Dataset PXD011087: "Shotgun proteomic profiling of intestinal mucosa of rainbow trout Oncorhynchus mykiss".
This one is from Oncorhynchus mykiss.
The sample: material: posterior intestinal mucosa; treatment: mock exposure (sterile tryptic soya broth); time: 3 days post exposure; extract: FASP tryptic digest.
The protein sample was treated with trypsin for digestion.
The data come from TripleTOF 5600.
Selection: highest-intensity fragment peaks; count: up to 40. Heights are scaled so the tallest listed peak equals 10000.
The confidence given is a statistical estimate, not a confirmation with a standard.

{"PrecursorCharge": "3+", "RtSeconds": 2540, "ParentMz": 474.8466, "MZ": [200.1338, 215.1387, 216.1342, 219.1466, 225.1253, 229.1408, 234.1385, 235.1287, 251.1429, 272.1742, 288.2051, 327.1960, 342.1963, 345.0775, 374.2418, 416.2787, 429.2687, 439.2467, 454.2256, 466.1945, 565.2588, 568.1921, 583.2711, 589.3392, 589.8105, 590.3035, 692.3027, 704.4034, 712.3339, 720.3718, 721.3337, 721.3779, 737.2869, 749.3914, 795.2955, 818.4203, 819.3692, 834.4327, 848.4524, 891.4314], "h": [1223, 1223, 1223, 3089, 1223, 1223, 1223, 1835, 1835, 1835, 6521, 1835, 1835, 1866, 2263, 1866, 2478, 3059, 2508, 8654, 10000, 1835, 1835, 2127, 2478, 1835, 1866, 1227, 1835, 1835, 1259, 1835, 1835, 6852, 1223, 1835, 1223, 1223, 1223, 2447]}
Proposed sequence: C(+57.02)DSSC(+57.02)TFVC(+57.02)MR [90%]
PTMs: carbamidomethylation on C1, carbamidomethylation on C5 and carbamidomethylation on C9
Elemental formula: C54H87N17O20S4
Calculated monoisotopic mass: 1421.5196 Da
Mass error: -1.2 ppm
Share of listed intensity explained: 21%
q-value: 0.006
Observed mass: 1421.518 Da
Peak annotations: 565.2588 (y4), 466.1945 (y3), 712.3339 (y5)